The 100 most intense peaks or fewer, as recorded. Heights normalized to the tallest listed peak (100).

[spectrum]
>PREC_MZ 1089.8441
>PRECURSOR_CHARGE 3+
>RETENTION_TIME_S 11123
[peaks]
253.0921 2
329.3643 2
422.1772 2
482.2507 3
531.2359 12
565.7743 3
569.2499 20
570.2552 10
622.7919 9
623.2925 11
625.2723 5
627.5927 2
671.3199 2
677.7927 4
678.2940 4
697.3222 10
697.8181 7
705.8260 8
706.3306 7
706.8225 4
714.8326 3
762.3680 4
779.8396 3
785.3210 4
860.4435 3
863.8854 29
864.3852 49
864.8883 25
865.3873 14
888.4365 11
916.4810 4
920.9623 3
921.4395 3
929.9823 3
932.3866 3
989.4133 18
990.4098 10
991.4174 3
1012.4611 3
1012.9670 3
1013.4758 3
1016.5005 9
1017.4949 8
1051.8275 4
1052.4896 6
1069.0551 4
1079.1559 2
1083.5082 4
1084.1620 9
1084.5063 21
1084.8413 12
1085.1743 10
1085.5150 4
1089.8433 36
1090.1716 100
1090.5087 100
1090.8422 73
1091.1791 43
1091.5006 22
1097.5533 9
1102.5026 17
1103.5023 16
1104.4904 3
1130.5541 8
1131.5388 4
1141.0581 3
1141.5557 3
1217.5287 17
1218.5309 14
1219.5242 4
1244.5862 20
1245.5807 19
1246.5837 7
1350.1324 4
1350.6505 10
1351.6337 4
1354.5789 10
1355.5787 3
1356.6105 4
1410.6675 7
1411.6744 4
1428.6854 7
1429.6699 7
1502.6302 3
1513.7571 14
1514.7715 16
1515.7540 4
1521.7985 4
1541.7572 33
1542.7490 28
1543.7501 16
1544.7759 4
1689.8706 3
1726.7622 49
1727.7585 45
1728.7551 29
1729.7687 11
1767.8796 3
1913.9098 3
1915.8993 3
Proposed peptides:
1. DAMGRPFIQNNPSIPAGFHDLGFTDFSC[Carbamidomethyl]R - 99%
PTMs: carbamidomethylation on C28; Theoretical neutral mass: 3266.5026 Da; Organism: Homo sapiens; Observed mass: 3266.510 Da; Residues whose order the peaks leave open: D1-R5, P6-I8, P15-A16, G17-F18, T24-D25, S27-R29
Peaks accounted for: [(253.0921, "internal-HD"), (422.1772, "y3"), (531.2359, "b5"), (565.7743, "b10++"), (569.2499, "y4"), (570.2552, "y4 13C"), (622.7919, "b11++"), (623.2925, "b11++ 13C"), (625.2723, "internal-PAGFHD"), (671.3199, "b12++"), (677.7927, "y11++"), (678.2940, "y11++ 13C"), (705.8260, "b13-H2O++"), (706.3306, "b13-H2O++ 13C"), (714.8326, "b13++"), (762.3680, "b14-H2O++"), (779.8396, "y13++"), (785.3210, "y6"), (860.4435, "a8"), (863.8854, "y15++"), (864.3852, "y15++ 13C"), (864.8883, "y15++ 13C2"), (865.3873, "y15++ 13C3"), (888.4365, "b8"), (932.3866, "y7"), (989.4133, "y8"), (990.4098, "y8 13C"), (991.4174, "y8 13C2"), (1012.4611, "y18++"), (1012.9670, "y18++ 13C"), (1013.4758, "y18++ 13C2"), (1016.5005, "b9"), (1017.4949, "b9 13C"), (1083.5082, "b20++"), (1084.1620, "precursor-NH3+++"), (1084.5063, "y9-H2O"), (1085.5150, "y9-H2O 13C"), (1089.8433, "precursor+++"), (1090.1716, "precursor+++ 13C"), (1090.5087, "precursor+++ 13C2"), (1090.8422, "precursor+++ 13C3"), (1102.5026, "y9"), (1103.5023, "y9 13C"), (1130.5541, "b10"), (1131.5388, "b21-NH3++"), (1217.5287, "y10"), (1218.5309, "y10 13C"), (1219.5242, "y10 13C2"), (1244.5862, "b11"), (1245.5807, "b11 13C"), (1246.5837, "b11 13C2"), (1350.1324, "b25++"), (1354.5789, "y11"), (1355.5787, "y11 13C"), (1410.6675, "b13-H2O"), (1411.6744, "b13-H2O 13C"), (1428.6854, "b13"), (1513.7571, "a14"), (1514.7715, "a14 13C"), (1541.7572, "b14"), (1542.7490, "b14 13C"), (1543.7501, "b14 13C2"), (1726.7622, "y15"), (1727.7585, "y15 13C"), (1728.7551, "y15 13C2"), (1729.7687, "y15 13C3"), (1913.9098, "b18")]

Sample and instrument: Sample species: Homo sapiens. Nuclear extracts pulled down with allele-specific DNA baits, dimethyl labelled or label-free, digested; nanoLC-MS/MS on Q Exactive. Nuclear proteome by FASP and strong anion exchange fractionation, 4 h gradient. Conditions of this sample: strain: LoVo. For digestion, trypsin was used. Spectra were acquired by HCD fragmentation.